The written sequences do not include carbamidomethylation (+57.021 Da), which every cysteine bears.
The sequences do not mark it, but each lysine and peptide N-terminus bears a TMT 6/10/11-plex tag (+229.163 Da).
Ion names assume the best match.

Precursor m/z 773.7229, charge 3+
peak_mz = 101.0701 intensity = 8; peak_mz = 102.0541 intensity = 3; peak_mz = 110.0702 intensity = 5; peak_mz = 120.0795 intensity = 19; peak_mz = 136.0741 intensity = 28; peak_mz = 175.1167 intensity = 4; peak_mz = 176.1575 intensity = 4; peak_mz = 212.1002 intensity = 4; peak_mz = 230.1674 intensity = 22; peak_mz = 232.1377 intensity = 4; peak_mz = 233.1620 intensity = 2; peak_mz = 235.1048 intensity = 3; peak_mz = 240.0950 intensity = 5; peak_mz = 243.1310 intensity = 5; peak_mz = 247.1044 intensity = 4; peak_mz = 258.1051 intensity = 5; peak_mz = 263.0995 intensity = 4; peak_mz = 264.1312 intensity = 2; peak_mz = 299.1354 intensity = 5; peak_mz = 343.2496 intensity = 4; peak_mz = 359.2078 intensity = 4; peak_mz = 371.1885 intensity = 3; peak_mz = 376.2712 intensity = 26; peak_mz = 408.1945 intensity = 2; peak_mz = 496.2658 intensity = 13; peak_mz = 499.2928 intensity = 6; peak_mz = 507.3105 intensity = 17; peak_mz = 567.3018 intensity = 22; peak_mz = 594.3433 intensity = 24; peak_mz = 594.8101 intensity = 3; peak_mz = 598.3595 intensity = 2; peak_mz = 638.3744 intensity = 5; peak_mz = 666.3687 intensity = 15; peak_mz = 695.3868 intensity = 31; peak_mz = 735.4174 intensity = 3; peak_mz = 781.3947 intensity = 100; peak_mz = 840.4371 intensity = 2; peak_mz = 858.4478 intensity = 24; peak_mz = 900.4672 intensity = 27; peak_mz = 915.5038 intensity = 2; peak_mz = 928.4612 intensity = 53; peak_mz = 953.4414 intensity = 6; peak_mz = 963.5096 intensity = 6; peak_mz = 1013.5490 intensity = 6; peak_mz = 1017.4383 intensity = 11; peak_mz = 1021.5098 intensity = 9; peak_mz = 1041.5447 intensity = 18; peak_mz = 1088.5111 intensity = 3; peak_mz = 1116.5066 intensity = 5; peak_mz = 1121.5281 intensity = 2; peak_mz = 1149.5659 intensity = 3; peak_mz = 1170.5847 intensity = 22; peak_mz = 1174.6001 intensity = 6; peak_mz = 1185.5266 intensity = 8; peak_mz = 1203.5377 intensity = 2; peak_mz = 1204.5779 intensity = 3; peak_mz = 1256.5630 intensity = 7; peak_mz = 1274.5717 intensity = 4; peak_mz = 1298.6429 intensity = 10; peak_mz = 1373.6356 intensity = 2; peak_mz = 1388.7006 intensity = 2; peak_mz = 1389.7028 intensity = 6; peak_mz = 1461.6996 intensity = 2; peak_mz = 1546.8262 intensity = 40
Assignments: 101.0701 imm Q | 102.0541 imm E | 110.0702 imm H | 120.0795 imm F | 136.0741 imm Y | 230.1674 intact tag | 235.1048 int(DF-CO) | 240.0950 int(EQ-H2O) | 243.1310 int(LE) | 258.1051 int(EQ) | 263.0995 int(DF) | 359.2078 b1 | 371.1885 int(LEQ) | 376.2712 y1 | 496.2658 b2 | 507.3105 y2 | 567.3018 b3 | 594.3433 y3 | 638.3744 a4 | 666.3687 b4 | 695.3868 y4 | 781.3947 b5 | 840.4371 y5-H2O | 858.4478 y5 | 900.4672 a6 | 928.4612 b6 | 1013.5490 a7 | 1021.5098 y6 | 1041.5447 b7 | 1149.5659 y7 | 1170.5847 b8 | 1298.6429 b9 | 1461.6996 b10
ID: EHAVDFLEQYYTSMK (very high, 99%)
Precursor mass error: -8.2 ppm | Matched intensity: 77% | Cleavages seen: 14 of 14

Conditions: Sample species: Nematostella vectensis. Recorded for this sample: material: decellularized mesoglea (extracellular matrix). Proteins were cut into peptides with trypsin. The mass spectrometer used for acquisition was Q Exactive.